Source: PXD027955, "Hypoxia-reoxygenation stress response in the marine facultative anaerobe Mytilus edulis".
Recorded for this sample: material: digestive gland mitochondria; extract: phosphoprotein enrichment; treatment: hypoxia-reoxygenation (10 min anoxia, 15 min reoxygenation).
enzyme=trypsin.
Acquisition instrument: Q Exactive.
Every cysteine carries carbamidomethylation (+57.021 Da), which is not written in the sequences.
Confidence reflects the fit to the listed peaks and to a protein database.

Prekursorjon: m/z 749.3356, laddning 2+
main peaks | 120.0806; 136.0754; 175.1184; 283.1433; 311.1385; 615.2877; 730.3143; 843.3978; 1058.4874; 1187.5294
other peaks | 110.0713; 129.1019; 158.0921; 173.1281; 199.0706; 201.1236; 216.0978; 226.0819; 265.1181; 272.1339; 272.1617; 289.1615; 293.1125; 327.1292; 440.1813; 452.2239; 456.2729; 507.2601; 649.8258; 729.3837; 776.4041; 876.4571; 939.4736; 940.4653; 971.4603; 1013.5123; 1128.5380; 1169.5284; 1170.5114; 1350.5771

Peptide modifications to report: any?
Nope.

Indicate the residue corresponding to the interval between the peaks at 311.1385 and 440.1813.
The residue matching the gap of 129.0428 is glutamate (E), residue mass 129.0426.

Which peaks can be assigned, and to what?
120.08 [Imm-F], 136.08 [Imm-Y], 158.09 [y1-NH3], 175.12 [y1], 216.10 [int(SQ)], 265.12 [int(YE-CO)], 272.13 [y2-NH3], 283.14 [a2], 289.16 [y2], 293.11 [int(YE)], 311.14 [b2], 440.18 [b3], 452.22 [y3], 615.29 [y4], 730.31 [y5], 843.40 [y6], 971.46 [y7], 1058.49 [y8], 1169.53 [y9-H2O], 1170.51 [y9-NH3], 1187.53 [y9]

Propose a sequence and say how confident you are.
FYESQIDYYNR (confidence 0.99)
Likely also present: SLAVDHFEQLSPR (2+, m/z 749.89): 201.12 [b2], 272.16 [b3], 729.38 [y6], 876.46 [y7], 1013.51 [y8], 1128.54 [y9]